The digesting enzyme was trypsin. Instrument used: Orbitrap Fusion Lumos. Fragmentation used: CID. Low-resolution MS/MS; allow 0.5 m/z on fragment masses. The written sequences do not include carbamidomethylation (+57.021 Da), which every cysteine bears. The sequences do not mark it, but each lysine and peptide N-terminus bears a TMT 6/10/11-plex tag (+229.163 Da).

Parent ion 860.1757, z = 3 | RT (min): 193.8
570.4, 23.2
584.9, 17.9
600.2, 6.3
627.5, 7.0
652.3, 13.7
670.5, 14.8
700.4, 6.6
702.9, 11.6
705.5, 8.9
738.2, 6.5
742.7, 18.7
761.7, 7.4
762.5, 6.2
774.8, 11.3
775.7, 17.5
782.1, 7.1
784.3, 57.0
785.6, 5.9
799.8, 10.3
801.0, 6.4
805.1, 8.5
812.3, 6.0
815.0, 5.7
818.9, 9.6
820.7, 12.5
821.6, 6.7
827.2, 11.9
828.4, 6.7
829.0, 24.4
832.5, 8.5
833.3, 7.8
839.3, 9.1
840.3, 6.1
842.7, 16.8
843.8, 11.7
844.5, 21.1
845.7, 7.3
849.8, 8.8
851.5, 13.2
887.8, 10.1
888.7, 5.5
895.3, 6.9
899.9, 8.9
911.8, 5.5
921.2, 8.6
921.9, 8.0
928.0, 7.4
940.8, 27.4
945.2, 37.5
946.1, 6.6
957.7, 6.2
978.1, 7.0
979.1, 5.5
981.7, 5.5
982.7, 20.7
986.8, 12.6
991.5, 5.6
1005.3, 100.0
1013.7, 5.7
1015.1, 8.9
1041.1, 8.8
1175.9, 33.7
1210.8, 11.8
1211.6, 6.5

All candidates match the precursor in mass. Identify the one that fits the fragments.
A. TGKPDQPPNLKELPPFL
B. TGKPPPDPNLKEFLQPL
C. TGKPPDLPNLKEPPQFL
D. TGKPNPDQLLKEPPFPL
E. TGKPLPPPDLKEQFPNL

Answer: D
Series b and y, matched ions: 2 for A, 5 for B, 3 for C, 9 for D and 3 for E.

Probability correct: 95%
Interpreted peaks: 570.4 (y5); 584.9 (b7^2+); 705.5 (b9^2+); 784.3 (b15^3+); 842.7 (b4); 843.8 (b4 iso1); 940.8 (b11^2+); 1005.3 (b12^2+); 1175.9 (b15^2+)